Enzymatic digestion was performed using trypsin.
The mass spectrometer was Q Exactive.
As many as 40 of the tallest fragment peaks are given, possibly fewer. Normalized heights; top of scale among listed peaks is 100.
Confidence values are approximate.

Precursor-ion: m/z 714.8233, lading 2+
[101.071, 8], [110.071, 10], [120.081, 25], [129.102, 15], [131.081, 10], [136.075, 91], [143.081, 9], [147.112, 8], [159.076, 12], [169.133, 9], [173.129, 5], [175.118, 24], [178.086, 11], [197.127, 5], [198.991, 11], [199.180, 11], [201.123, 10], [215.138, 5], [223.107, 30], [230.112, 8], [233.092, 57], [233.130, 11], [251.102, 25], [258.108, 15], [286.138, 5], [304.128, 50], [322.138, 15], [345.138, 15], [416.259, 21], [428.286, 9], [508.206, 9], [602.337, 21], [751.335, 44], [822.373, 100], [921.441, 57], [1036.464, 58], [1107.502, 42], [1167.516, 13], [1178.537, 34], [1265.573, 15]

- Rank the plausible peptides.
  1. YSAADVAC[Methylthio]WGALR - 99%

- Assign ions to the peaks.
  int(SA-CO) 131.081, imm. Y 136.075, int(AA) 143.081, int(SA) 159.076, y1 175.118, a2 223.107, int(SAA) 230.112, b2-H2O 233.092, b2 251.102, int(AAD) 258.108, int(ADV) 286.138, b3-H2O 304.128, b3 322.138, int(SAAD) 345.138, y4 416.259, b5 508.206, y5 602.337, y6 751.335, y7 822.373, y8 921.441, y9 1036.464, y10 1107.502, y11 1178.537, y12 1265.573

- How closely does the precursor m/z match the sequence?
  The error is -0.4 ppm relative to the theoretical m/z of 714.8236.

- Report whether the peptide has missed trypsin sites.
  None were missed.

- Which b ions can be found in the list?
  b2, b3 and b5.